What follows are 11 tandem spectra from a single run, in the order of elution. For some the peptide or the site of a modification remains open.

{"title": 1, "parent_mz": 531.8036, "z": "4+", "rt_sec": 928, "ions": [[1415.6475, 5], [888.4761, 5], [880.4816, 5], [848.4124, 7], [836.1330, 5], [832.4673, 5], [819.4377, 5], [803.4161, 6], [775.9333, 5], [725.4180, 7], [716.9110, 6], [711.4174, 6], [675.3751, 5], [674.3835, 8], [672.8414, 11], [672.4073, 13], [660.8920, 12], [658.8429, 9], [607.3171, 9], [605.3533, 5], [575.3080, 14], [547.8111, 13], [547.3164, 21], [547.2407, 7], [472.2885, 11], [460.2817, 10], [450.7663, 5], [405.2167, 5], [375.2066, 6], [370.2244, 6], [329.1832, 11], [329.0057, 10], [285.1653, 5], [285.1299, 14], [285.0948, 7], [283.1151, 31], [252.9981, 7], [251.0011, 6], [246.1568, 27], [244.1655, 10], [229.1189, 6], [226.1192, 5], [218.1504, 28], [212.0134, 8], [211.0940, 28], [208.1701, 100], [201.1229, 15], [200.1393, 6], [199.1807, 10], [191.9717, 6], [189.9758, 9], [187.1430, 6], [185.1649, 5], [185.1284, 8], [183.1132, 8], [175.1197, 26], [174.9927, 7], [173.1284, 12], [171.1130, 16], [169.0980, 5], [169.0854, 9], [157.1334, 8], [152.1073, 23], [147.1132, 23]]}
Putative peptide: ILARQERPEVKEVDIEAK via the M+1 peak - 90%
Peaks accounted for: [(147.1132, "y1"), (218.1504, "y2"), (460.2817, "y4"), (575.3080, "y5"), (674.3835, "y6"), (803.4161, "y7"), (711.4174, "b6"), (547.3164, "b9(2+)"), (660.8920, "b11(2+)"), (725.4180, "b12(2+)"), (832.4673, "b14(2+)"), (200.1393, "y2-18"), (201.1229, "y2-17"), (329.1832, "y3-18"), (716.9110, "b12-17(2+)"), (880.4816, "b15-17(2+)"), (199.1807, "a2")]

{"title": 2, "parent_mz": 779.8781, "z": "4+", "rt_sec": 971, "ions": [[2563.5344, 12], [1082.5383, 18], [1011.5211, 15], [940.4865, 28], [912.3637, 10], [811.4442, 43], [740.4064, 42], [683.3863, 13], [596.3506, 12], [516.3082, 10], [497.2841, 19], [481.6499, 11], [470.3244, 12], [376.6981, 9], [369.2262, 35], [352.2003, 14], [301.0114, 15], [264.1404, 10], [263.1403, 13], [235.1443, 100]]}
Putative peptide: YVPTEEEM(ox)NRGKQEPTQAAEAGSVQPPR via the M+1 peak - 85%
Peaks accounted for: [(369.2262, "y3"), (497.2841, "y4"), (596.3506, "y5"), (683.3863, "y6"), (740.4064, "y7"), (811.4442, "y8"), (940.4865, "y9"), (1011.5211, "y10"), (263.1403, "b2"), (352.2003, "y3-17"), (235.1443, "a2")]

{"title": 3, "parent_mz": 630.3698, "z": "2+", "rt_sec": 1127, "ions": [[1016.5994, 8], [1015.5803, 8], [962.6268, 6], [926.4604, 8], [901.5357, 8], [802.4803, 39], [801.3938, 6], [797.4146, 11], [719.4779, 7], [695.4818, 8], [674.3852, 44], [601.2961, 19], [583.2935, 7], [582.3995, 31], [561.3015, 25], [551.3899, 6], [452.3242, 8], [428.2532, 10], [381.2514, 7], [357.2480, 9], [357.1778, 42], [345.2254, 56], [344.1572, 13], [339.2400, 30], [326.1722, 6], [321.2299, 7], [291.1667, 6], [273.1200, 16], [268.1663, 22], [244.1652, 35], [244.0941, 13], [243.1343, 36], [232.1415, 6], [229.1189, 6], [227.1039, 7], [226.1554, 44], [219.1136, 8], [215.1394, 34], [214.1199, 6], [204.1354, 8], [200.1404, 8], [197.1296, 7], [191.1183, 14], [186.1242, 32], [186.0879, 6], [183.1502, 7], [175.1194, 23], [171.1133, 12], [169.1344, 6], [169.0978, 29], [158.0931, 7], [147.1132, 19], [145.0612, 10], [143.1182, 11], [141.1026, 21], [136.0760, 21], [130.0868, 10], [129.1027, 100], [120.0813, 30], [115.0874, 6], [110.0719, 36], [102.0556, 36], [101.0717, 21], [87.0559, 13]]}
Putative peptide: LENVKLTDLGR via the M+2 peak - 99%
Peaks accounted for: [(175.1194, "y1"), (232.1415, "y2"), (345.2254, "y3"), (561.3015, "y5"), (674.3852, "y6"), (802.4803, "y7"), (243.1343, "b2"), (357.1778, "b3"), (158.0931, "y1-17"), (215.1394, "a2"), (87.0559, "imm N"), (102.0556, "imm E")]

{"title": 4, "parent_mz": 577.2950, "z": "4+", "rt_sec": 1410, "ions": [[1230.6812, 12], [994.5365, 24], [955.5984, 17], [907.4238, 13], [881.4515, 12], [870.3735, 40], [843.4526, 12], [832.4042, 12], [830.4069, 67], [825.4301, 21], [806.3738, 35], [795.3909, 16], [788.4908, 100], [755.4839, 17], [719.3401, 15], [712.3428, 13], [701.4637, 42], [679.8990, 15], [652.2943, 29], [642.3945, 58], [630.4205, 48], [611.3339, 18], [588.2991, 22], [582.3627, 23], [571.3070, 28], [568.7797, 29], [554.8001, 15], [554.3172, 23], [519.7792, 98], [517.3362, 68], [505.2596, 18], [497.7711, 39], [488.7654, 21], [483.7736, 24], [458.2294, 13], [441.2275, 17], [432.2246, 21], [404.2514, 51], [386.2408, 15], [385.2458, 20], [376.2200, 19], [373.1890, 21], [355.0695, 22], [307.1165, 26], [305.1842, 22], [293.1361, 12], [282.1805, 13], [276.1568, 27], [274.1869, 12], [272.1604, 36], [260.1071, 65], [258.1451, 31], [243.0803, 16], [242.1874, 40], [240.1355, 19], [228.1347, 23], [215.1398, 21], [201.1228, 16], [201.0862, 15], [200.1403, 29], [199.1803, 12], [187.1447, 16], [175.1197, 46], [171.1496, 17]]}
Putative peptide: AKGASHVETLINLTSMM(ox)EASAK via the M+1 peak - 80% / AKGASHVETLINLTSM(ox)MEASAK via the M+1 peak - 5%
These differ only in where the modification sits.
Peaks accounted for, taking the likeliest candidate: [(305.1842, "y3"), (376.2200, "y4"), (505.2596, "y5"), (652.2943, "y6"), (870.3735, "y8"), (200.1403, "b2"), (881.4515, "b9"), (441.2275, "b9(2+)"), (994.5365, "b10"), (497.7711, "b10(2+)"), (554.3172, "b11(2+)"), (611.3339, "b12(2+)"), (201.1228, "y2-17"), (588.2991, "y6-64"), (719.3401, "y7-64"), (806.3738, "y8-64"), (907.4238, "y9-64"), (240.1355, "b3-17"), (432.2246, "b9-18(2+)"), (488.7654, "b10-18(2+)")]

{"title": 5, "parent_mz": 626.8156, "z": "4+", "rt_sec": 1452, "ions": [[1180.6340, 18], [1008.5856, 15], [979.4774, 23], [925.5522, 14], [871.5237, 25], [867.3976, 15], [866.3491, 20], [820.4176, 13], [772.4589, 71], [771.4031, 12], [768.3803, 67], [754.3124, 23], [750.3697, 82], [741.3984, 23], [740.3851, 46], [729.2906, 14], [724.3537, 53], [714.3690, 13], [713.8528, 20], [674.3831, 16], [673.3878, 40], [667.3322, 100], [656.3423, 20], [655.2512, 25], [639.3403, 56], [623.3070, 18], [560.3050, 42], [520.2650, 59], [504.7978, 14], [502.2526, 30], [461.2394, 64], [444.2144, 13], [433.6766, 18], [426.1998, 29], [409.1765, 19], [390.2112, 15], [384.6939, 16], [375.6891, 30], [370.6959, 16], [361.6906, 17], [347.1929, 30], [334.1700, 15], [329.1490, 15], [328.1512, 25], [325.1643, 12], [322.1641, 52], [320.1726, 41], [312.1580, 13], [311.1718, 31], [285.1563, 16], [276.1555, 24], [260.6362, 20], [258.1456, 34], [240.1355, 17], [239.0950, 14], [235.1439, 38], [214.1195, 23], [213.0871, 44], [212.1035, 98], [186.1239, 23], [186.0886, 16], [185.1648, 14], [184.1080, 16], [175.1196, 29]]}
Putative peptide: (fo)-HRPTFTPNVDMGDHVVIVNAEK - 90%
Peaks accounted for: [(276.1555, "y2"), (347.1929, "y3"), (461.2394, "y4"), (560.3050, "y5"), (673.3878, "y6"), (772.4589, "y7"), (871.5237, "y8"), (1008.5856, "y9"), (504.7978, "y9(2+)"), (1180.6340, "y11"), (656.3423, "y12(2+)"), (713.8528, "y13(2+)"), (820.4176, "y15(2+)"), (322.1641, "b2"), (520.2650, "b4"), (260.6362, "b4(2+)"), (667.3322, "b5"), (334.1700, "b5(2+)"), (768.3803, "b6"), (384.6939, "b6(2+)"), (979.4774, "b8"), (258.1456, "y2-18"), (444.2144, "y4-17"), (502.2526, "b4-18"), (325.1643, "b5-18(2+)"), (750.3697, "b6-18"), (375.6891, "b6-18(2+)"), (639.3403, "a5"), (740.3851, "a6"), (184.1080, "int(PN-28)"), (186.0886, "int(NA)"), (186.1239, "int(NV-28)"), (212.1035, "int(PN)"), (214.1195, "int(NV)"), (285.1563, "int(VNA)"), (311.1718, "int(PNV)"), (329.1490, "int(NVD)"), (426.1998, "int(PNVD)")]

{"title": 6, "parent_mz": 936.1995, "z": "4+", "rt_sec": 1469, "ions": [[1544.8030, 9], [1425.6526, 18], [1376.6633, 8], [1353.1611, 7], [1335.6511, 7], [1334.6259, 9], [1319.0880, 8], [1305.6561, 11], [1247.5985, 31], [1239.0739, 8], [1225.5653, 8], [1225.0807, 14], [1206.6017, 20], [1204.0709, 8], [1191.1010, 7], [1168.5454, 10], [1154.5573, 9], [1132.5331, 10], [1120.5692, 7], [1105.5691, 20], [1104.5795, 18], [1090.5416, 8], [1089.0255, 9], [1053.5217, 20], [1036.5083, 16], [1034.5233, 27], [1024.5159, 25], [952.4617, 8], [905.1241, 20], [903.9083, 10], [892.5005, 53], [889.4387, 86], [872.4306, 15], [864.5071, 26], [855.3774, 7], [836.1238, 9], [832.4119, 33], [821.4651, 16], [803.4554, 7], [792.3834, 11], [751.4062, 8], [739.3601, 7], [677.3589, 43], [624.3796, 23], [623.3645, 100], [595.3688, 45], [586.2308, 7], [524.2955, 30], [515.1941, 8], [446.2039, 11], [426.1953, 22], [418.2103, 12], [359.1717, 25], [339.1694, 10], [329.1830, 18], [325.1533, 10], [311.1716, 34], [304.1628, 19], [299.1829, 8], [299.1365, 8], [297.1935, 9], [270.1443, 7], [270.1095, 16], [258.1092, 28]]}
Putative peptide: RAAPGAVPTAPDGMNASGSEGREAGVSPNFPDTSLSNR via the M+1 peak - 90%
Peaks accounted for: [(677.3589, "y6"), (792.3834, "y7"), (889.4387, "y8"), (1036.5083, "y9"), (1247.5985, "y11"), (1334.6259, "y12"), (952.4617, "y18(2+)"), (1089.0255, "y21(2+)"), (1132.5331, "y22(2+)"), (1225.0807, "y24(2+)"), (1319.0880, "y26(2+)"), (299.1829, "b3"), (524.2955, "b6"), (623.3645, "b7"), (821.4651, "b9"), (892.5005, "b10"), (1104.5795, "b12"), (739.3601, "b16(2+)"), (1154.5573, "b25(2+)"), (1204.0709, "b26(2+)"), (1353.1611, "b29(2+)"), (359.1717, "y3-17"), (803.4554, "b9-18"), (1239.0739, "b27-17(2+)"), (595.3688, "a7"), (864.5071, "a10"), (258.1092, "int(EAG)"), (270.1095, "int(PDG)"), (270.1443, "int(PTA)"), (299.1365, "int(SPN)"), (446.2039, "int(SPNF)"), (515.1941, "int(PDGMN)"), (586.2308, "int(PDGMNA)")]

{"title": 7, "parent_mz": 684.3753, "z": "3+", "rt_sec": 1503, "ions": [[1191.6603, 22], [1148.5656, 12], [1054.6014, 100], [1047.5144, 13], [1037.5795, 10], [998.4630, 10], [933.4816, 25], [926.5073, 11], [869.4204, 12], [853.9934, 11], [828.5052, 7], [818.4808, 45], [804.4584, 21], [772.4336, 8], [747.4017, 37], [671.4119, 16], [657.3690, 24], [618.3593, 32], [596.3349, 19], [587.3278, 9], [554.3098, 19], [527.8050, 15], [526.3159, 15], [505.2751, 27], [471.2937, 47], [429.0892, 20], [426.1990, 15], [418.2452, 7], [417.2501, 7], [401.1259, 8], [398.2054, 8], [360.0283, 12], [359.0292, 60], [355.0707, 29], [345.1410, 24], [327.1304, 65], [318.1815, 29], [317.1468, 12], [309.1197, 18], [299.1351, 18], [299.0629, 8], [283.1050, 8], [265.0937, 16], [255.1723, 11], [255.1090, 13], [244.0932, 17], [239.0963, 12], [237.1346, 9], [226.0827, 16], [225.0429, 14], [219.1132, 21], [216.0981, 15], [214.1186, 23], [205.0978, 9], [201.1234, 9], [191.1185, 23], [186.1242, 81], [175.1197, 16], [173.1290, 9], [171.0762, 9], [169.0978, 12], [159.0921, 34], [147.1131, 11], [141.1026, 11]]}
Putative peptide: (fo)-TNTVGFIVHPEANRVQIK - 40%
Peaks accounted for: [(147.1131, "y1"), (828.5052, "y7"), (1054.6014, "y9"), (527.8050, "y9(2+)"), (1191.6603, "y10"), (596.3349, "y10(2+)"), (804.4584, "y14(2+)"), (853.9934, "y15(2+)"), (244.0932, "b2"), (345.1410, "b3"), (1037.5795, "y9-17"), (587.3278, "y10-18(2+)"), (226.0827, "b2-18"), (327.1304, "b3-18"), (426.1990, "b4-18"), (216.0981, "a2"), (317.1468, "a3"), (318.1815, "int(GFI)"), (417.2501, "int(VGFI)")]

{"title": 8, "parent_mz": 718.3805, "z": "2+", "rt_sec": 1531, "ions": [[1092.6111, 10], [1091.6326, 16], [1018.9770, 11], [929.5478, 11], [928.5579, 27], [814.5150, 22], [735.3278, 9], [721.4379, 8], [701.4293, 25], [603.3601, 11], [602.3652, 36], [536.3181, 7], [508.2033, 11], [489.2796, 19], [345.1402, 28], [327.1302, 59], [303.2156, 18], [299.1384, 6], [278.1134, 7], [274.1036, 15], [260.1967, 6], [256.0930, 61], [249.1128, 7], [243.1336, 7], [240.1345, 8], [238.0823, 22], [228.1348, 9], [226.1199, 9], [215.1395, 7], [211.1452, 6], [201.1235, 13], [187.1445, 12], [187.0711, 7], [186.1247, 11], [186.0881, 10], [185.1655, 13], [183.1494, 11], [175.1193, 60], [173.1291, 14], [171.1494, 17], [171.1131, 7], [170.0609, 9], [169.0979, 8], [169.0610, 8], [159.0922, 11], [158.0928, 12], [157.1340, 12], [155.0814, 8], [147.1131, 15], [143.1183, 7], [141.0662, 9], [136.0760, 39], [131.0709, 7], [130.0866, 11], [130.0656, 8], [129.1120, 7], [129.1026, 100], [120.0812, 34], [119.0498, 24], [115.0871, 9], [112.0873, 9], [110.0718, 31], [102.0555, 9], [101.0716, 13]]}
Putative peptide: (fo)-GTSAYNLVLGEKR - 90%
Peaks accounted for: [(175.1193, "y1"), (303.2156, "y2"), (489.2796, "y4"), (602.3652, "y5"), (701.4293, "y6"), (814.5150, "y7"), (928.5579, "y8"), (1091.6326, "y9"), (187.0711, "b2"), (274.1036, "b3"), (345.1402, "b4"), (508.2033, "b5"), (735.3278, "b7"), (158.0928, "y1-17"), (169.0610, "b2-18"), (256.0930, "b3-18"), (327.1302, "b4-18"), (143.1183, "int(LG-28)"), (171.1131, "int(LG)"), (228.1348, "int(NL)"), (278.1134, "int(YN)"), (102.0555, "imm E"), (112.0873, "imm R-17"), (129.1120, "imm R"), (136.0760, "imm Y")]

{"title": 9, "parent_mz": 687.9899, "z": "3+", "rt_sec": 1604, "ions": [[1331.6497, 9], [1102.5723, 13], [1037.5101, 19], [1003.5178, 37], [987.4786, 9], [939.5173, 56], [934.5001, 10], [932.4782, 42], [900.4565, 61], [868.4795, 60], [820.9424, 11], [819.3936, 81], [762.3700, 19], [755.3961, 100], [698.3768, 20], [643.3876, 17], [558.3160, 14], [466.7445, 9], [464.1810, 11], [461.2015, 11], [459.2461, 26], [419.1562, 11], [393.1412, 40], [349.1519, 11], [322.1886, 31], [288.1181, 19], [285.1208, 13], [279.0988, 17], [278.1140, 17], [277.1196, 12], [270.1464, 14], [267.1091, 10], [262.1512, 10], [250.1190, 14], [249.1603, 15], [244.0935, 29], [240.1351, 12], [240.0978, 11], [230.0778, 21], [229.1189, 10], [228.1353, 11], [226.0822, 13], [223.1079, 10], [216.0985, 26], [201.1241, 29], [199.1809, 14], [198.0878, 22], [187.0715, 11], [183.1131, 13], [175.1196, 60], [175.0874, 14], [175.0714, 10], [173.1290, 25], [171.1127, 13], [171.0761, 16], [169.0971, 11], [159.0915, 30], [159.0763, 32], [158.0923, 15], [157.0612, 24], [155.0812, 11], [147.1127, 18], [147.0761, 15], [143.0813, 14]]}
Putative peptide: GASSSLYDNYALGGM(ox)VHFR via the M+1 peak - 95%
Peaks accounted for: [(175.1196, "y1"), (322.1886, "y2"), (459.2461, "y3"), (558.3160, "y4"), (762.3700, "y6"), (819.3936, "y7"), (932.4782, "y8"), (466.7445, "y8(2+)"), (1003.5178, "y9"), (216.0985, "b3"), (158.0923, "y1-17"), (698.3768, "y6-64"), (755.3961, "y7-64"), (868.4795, "y8-64"), (939.5173, "y9-64"), (1331.6497, "y12-64"), (198.0878, "b3-18"), (285.1208, "b4-18"), (228.1353, "int(LGG)"), (349.1519, "int(NYA)"), (393.1412, "int(YDN)"), (464.1810, "int(DNYA)")]

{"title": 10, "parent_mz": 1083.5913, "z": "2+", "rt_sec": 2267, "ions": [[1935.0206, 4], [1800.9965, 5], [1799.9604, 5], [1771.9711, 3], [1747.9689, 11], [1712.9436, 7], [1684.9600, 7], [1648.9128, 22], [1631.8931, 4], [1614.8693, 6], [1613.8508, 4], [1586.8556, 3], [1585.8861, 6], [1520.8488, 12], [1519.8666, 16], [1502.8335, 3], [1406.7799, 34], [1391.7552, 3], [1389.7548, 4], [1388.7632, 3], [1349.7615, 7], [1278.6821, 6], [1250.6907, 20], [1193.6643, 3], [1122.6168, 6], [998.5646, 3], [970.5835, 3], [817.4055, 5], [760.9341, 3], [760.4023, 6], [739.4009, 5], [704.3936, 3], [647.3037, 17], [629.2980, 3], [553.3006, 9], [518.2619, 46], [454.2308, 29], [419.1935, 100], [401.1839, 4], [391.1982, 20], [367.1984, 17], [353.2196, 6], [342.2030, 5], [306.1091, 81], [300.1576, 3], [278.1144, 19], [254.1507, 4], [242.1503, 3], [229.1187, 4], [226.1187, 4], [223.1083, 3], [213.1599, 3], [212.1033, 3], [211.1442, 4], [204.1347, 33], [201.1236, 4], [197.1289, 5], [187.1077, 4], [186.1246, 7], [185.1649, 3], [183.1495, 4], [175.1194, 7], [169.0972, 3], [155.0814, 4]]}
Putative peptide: (fo)-NYLVELGVGANRLSVVSYGK - 90%
Peaks accounted for: [(204.1347, "y2"), (367.1984, "y3"), (454.2308, "y4"), (553.3006, "y5"), (739.4009, "y7"), (1122.6168, "y10"), (1193.6643, "y11"), (1250.6907, "y12"), (1349.7615, "y13"), (1406.7799, "y14"), (1519.8666, "y15"), (1648.9128, "y16"), (1747.9689, "y17"), (306.1091, "b2"), (419.1935, "b3"), (518.2619, "b4"), (647.3037, "b5"), (817.4055, "b7"), (1613.8508, "b15"), (1712.9436, "b16"), (1799.9604, "b17"), (186.1246, "y2-18"), (187.1077, "y2-17"), (1388.7632, "y14-18"), (1389.7548, "y14-17"), (1502.8335, "y15-17"), (1631.8931, "y16-17"), (401.1839, "b3-18"), (629.2980, "b5-18"), (278.1144, "a2"), (391.1982, "a3"), (1771.9711, "a17"), (185.1649, "int(LV-28)"), (201.1236, "int(LS)"), (213.1599, "int(LV)"), (229.1187, "int(VE)"), (300.1576, "int(ELG)"), (342.2030, "int(LVE)")]

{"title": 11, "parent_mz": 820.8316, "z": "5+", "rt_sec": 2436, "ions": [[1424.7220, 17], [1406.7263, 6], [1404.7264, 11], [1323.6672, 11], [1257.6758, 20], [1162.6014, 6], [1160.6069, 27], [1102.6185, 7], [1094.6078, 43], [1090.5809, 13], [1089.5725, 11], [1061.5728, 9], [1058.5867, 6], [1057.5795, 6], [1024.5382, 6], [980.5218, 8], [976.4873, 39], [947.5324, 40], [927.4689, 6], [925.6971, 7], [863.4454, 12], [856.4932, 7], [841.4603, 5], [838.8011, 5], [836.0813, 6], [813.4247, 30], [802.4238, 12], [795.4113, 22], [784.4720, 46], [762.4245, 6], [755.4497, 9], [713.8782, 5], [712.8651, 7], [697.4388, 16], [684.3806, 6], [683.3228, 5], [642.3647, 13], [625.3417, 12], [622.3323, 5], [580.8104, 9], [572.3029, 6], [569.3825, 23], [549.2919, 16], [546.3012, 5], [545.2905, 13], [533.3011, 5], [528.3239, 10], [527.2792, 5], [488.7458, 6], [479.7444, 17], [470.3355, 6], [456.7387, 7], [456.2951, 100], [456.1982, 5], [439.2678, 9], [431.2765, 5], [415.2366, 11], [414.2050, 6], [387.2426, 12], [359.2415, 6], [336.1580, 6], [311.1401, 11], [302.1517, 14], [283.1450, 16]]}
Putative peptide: RVPNTGSTYLAYTPGFLINLGETTQFYFYSQIPIAR via the M+1 peak - 75% / RVPNTGSTYLAYTPGFLIN(deam)LGETTQFYFYSQIPIAR - 15%
Deamidation and a 13C precursor both add about 1 Da.
Peaks accounted for, taking the likeliest candidate: [(359.2415, "y3"), (456.2951, "y4"), (569.3825, "y5"), (697.4388, "y6"), (784.4720, "y7"), (947.5324, "y8"), (1094.6078, "y9"), (1257.6758, "y10"), (1404.7264, "y11"), (625.3417, "b6"), (813.4247, "b8"), (976.4873, "b9"), (488.7458, "b9(2+)"), (1089.5725, "b10"), (545.2905, "b10(2+)"), (1160.6069, "b11"), (580.8104, "b11(2+)"), (1323.6672, "b12"), (1424.7220, "b13"), (712.8651, "b13(2+)"), (863.4454, "b16(2+)"), (439.2678, "y4-17"), (795.4113, "b8-18"), (479.7444, "b9-18(2+)"), (572.3029, "b11-17(2+)"), (1406.7263, "b13-18"), (1024.5382, "b19-18(2+)"), (1061.5728, "a10"), (283.1450, "int(FY-28)"), (302.1517, "int(PGF)"), (311.1401, "int(FY)"), (336.1580, "int(AYT)"), (415.2366, "int(PGFL)"), (528.3239, "int(PGFLI)"), (642.3647, "int(PGFLIN)"), (1090.5809, "b10 isotope")]

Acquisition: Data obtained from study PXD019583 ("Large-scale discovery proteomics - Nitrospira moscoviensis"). The biological material was derived from Nitrospira moscoviensis. The sample: strain: M-1; genome: NZ_CP011801.1; material: cells; medium: NOB mineral salts medium with nitrite; setting: membrane bioreactor, steady state; extract: membrane protein fraction (DDM solubilised). Protease for the digest: trypsin. The mass spectrometer used for acquisition was Q Exactive.